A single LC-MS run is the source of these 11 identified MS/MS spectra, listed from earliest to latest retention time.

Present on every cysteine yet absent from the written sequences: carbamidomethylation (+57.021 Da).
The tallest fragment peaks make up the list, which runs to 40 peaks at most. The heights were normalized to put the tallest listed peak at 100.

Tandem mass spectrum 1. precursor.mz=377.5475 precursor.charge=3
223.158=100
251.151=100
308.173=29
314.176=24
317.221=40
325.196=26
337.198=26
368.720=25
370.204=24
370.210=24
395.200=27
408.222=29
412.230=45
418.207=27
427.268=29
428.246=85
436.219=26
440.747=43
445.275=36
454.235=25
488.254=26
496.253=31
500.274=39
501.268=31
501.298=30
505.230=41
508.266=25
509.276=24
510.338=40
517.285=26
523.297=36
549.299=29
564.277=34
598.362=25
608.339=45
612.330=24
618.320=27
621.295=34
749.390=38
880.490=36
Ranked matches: {"HIGSKYQGKL": 0.99}
Stretches of unproven order: H1-I2
Fragment ions: {"223.158": "a2", "251.151": "b2", "308.173": "b3", "317.221": "y3", "368.720": "y6 2+", "395.200": "b4", "412.230": "y7 2+", "427.268": "y4-H2O", "428.246": "y4-NH3", "436.219": "b8 2+", "440.747": "y8 2+", "445.275": "y4", "500.274": "b9 2+", "523.297": "b5", "608.339": "y5", "880.490": "y8"}

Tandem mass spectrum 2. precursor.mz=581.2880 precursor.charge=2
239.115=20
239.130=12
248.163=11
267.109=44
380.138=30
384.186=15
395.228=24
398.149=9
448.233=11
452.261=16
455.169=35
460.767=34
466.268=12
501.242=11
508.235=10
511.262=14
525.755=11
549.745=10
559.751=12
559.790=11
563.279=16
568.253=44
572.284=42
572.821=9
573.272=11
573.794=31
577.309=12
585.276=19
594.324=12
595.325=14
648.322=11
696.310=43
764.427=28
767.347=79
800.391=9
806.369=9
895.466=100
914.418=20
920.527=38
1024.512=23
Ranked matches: {"HEMGIQAFTK": 0.99}
Stretches of unproven order: none
Fragment ions: {"239.115": "a2", "248.163": "y2", "267.109": "b2", "380.138": "b3-H2O", "395.228": "y3", "398.149": "b3", "448.233": "y8 2+", "455.169": "b4", "466.268": "y4", "508.235": "b9 2+", "568.253": "b5", "572.284": "prec-H2O 2+", "594.324": "y5", "696.310": "b6", "764.427": "y7", "767.347": "b7", "895.466": "y8", "914.418": "b8", "1024.512": "y9"}

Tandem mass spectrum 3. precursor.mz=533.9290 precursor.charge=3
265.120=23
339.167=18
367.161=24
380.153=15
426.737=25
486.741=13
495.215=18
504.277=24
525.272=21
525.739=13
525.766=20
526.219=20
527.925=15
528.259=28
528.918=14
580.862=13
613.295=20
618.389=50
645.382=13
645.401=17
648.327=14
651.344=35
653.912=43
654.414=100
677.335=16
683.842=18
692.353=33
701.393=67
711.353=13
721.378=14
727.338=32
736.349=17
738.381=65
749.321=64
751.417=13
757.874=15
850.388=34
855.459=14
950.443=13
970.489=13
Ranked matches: {"SENRFDLSFKNDK": 0.99}
Stretches of unproven order: S1-E2, N3-D6, K10-D12
Fragment ions: {"504.277": "y4", "527.925": "prec-H2O 3+", "528.259": "prec-NH3 3+", "651.344": "y5", "683.842": "y11-NH3 2+", "692.353": "y11 2+", "727.338": "b12 2+", "738.381": "y6", "749.321": "b6"}

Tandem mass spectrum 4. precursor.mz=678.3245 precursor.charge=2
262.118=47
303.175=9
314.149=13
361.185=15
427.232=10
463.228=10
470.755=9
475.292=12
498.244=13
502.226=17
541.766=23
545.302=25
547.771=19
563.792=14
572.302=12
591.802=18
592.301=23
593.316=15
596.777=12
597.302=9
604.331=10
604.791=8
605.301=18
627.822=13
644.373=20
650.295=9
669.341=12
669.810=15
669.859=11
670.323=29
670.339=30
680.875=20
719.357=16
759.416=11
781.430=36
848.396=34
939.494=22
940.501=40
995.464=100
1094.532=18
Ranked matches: {"FNVFEDEKEAK": 0.99}
Stretches of unproven order: K8-K11
Fragment ions: {"262.118": "b2", "361.185": "b3", "475.292": "y4", "498.244": "y8 2+", "547.771": "y9 2+", "604.331": "y5", "604.791": "y10 2+", "669.810": "prec-NH3 2+", "719.357": "y6", "848.396": "y7", "995.464": "y8", "1094.532": "y9"}

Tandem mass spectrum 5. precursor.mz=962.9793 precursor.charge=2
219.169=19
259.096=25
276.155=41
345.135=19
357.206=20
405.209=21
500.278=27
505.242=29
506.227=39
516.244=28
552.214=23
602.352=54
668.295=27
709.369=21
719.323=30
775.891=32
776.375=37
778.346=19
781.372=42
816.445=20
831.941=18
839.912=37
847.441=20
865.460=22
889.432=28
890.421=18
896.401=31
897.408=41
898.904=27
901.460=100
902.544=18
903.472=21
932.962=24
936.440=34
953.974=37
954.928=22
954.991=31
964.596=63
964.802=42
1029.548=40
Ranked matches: {"FVEEYLDKPSDNLVEK": 0.99}
Stretches of unproven order: E3-Y5, P9-D11, L13-V14, E15-K16
Fragment ions: {"276.155": "y2", "357.206": "y3-H2O", "602.352": "y5", "668.295": "b5", "719.323": "b12 2+", "781.372": "b6", "839.912": "y14 2+", "889.432": "y15 2+", "896.401": "b7", "901.460": "y8", "953.974": "prec-H2O 2+", "1029.548": "y9"}

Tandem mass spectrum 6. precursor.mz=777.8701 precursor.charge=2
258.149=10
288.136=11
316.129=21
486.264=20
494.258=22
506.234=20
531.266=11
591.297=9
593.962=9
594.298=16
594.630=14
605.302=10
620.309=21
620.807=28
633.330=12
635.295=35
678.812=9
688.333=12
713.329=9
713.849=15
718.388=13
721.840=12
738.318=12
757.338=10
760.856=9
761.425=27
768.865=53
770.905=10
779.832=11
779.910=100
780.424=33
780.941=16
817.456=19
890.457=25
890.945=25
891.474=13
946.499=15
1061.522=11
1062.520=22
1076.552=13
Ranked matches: {"EWYWEKFPQNK": 0.99}
Stretches of unproven order: E1-W2, P8-K11
Fragment ions: {"288.136": "a2", "316.129": "b2", "486.264": "y4", "620.309": "y9 2+", "620.807": "y9 2+ isotope", "633.330": "y5", "761.425": "y6", "768.865": "prec-H2O 2+", "890.457": "y7", "1076.552": "y8"}
Probably co-isolated: YRADVLVEDFAEK [z=2] - y4 494.258, b4 506.234, b5 605.302, b6 718.388, b7 817.456, b8 946.499, b9 1061.522

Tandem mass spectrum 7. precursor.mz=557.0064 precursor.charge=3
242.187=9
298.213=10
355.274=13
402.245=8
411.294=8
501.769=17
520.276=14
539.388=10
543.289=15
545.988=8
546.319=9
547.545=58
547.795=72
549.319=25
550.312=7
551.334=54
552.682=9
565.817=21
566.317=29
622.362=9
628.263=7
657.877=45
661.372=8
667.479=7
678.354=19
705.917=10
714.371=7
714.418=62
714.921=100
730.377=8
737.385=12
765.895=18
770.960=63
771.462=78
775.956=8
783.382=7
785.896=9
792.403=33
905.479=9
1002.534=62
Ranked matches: {"KLIALKPLNEFINR": 0.99}
Stretches of unproven order: E10-F11, I12-R14
Fragment ions: {"242.187": "b2", "298.213": "int. LIA", "402.245": "y3", "411.294": "int. LIAL", "501.769": "y8 2+", "539.388": "b5", "551.334": "prec-NH3 3+", "565.817": "y9 2+", "566.317": "y9 2+ isotope", "622.362": "y10 2+", "657.877": "y11 2+", "667.479": "b6", "678.354": "y5", "714.418": "y12 2+", "714.921": "y12 2+ isotope", "770.960": "y13 2+", "771.462": "y13 2+ isotope", "792.403": "y6", "905.479": "y7", "1002.534": "y8"}

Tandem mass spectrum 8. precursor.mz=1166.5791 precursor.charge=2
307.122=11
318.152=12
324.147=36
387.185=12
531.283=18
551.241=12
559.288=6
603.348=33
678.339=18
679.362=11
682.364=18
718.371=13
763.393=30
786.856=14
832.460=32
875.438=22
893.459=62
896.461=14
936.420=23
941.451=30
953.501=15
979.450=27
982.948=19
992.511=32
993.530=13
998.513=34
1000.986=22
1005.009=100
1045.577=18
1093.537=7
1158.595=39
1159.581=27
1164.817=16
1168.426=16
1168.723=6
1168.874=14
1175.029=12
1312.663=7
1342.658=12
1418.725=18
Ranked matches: {"WHPEKPYGMTLVPGGSFIMGK": 0.90}
Stretches of unproven order: W1-H2, P3-K5, P6-V12, P13-G15, S16-G20
Fragment ions: {"318.152": "y3-NH3", "324.147": "b2", "559.288": "int. PGGSFI", "678.339": "b5", "682.364": "y6", "893.459": "y9", "1093.537": "b20 2+"}

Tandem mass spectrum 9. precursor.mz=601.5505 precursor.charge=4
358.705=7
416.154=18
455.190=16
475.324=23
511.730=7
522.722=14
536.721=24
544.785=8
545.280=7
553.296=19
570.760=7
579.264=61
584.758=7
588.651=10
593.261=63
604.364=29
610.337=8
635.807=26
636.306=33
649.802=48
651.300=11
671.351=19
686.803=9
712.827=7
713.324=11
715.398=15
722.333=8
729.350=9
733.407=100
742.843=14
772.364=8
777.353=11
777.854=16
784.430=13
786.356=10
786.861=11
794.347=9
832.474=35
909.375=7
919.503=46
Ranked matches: {"HYDYSKDYIIWSVEESLKK": 0.99}
Stretches of unproven order: H1-D3, Y4-K6, S16-K19
Fragment ions: {"416.154": "b3", "455.190": "b7 2+", "475.324": "y4", "536.721": "b8 2+", "544.785": "y9-NH3 2+", "553.296": "y9 2+", "593.261": "b9 2+", "604.364": "y5", "649.802": "b10 2+", "715.398": "y6-H2O", "733.407": "y6", "742.843": "b11 2+", "777.353": "b12-H2O 2+", "777.854": "b12-NH3 2+", "786.356": "b12 2+", "786.861": "b12 2+ isotope", "794.347": "b6", "832.474": "y7", "909.375": "b7", "919.503": "y8"}

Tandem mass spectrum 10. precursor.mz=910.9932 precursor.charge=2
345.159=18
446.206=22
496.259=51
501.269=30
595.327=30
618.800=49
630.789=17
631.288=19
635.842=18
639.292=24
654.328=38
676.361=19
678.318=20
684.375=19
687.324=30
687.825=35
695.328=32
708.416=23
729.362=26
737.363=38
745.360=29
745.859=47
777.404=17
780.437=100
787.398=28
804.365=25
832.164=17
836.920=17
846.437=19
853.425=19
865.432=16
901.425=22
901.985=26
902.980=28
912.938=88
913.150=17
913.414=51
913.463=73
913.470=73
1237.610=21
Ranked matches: {"FNPLINEWVLVSPHR": 0.90}
Stretches of unproven order: F1-N2, P3-V9, S12-R15
Fragment ions: {"496.259": "y4", "595.327": "y5", "708.416": "y6", "780.437": "y13 2+", "901.985": "prec-H2O 2+"}

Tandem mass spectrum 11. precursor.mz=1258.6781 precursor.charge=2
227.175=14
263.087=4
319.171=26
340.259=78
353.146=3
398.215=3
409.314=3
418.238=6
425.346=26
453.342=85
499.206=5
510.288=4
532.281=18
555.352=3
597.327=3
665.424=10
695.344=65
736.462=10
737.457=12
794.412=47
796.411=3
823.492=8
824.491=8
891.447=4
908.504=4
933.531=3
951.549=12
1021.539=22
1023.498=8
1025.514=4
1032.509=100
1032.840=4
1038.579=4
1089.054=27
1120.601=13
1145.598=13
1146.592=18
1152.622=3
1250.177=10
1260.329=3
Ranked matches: {"ILLIPDASQSNMIVNIVYNVGSR": 0.99}
Stretches of unproven order: P5-D6, M12-I13, N15-I16, G21-R23
Fragment ions: {"227.175": "b2", "319.171": "y3", "340.259": "b3", "418.238": "y4", "425.346": "a4", "453.342": "b4", "532.281": "y5", "665.424": "b6", "695.344": "y6", "736.462": "b7", "794.412": "y7", "823.492": "b8", "824.491": "b8 isotope", "933.531": "b9-H2O", "951.549": "b9", "1021.539": "y9", "1023.498": "y19-H2O 2+", "1032.509": "y19 2+", "1038.579": "b10", "1089.054": "y20 2+", "1120.601": "y10", "1145.598": "y21 2+", "1152.622": "b11", "1250.177": "prec-NH3 2+"}

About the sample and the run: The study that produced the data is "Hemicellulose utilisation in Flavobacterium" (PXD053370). The biological source of the sample is Flavobacterium sp. F52. Whole-cell proteomics of Flavobacterium strains grown on xyloglucan versus glucose as sole carbon source to identify the machinery for xyloglucan utilisation. Triplicate cultures were compared by label-free quantification, revealing an induced polysaccharide utilisation locus (XyGUL). Sample conditions: strain: DSM2064 (UW101); material: whole cells; medium: minimal A medium with glucose. The sample was digested using trypsin. The peptides were measured on Orbitrap Fusion.